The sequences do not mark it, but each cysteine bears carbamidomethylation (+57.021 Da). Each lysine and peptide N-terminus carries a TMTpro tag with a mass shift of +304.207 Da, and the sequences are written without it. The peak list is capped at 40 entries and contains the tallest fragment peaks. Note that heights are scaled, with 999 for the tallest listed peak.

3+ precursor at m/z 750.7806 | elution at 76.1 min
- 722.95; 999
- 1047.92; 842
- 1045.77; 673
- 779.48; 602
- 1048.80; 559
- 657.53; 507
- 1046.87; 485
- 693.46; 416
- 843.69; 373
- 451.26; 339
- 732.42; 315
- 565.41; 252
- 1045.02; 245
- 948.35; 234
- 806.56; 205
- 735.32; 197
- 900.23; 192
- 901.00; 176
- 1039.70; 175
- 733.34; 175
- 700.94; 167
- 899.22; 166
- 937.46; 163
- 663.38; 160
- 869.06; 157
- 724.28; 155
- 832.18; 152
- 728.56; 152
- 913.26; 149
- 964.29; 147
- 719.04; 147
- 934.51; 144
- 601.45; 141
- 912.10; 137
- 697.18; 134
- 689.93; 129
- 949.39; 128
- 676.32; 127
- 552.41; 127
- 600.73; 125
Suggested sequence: KWYNLMIQNK (secure, 99%)
PTMs: only the fixed ones
Elemental formula: C86[13C]21H171N19[15N]6O24S
Precursor error: +1.0 ppm
Bond coverage: 5 of 9
Source protein: Succinate-semialdehyde dehydrogenase, mitochondrial (ALDH5A1, P51649)
Residues: 126-135
Order not shown by the fragments: K1-L5
Ions assigned: b6++ 722.95, b7++ 779.48, b5++ 657.53, y3 693.46, b8++ 843.69, y1 451.26, y2 565.41, y4 806.56, y5 937.46

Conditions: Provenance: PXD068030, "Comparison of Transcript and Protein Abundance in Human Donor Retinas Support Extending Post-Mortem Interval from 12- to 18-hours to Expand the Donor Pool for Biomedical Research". The sample derives from Homo sapiens. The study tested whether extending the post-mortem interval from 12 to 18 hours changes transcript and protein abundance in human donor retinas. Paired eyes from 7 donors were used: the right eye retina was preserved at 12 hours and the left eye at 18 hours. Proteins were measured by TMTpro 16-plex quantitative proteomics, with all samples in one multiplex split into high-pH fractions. The sample: material: retina (macular punch inferior to fovea); mixed in multiplex: post-mortem interval 12 h and 18 h, 7 donors; fraction: high pH fraction 50% acetonitrile. Enzymatic digestion was performed using trypsin. Spectra were acquired by CID fragmentation; the instrument was Orbitrap Eclipse. Fragment m/z values are accurate only to about 0.5.